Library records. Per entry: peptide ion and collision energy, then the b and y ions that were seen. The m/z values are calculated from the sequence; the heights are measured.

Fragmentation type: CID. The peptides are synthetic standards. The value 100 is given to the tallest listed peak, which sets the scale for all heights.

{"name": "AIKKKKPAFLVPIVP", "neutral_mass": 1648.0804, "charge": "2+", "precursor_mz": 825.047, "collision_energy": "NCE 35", "ms2": [[425.276, 3, "y4+"], [569.413, 1, "b5+"], [612.913, 3, "b11++"], [661.440, 1, "b12++"], [697.508, 1, "b6+"], [717.982, 9, "b13++"], [767.516, 100, "b14++"], [784.497, 1, "y7+"], [789.529, 1, "y14++"], [794.561, 3, "b7+"], [1224.819, 12, "b11+"]]}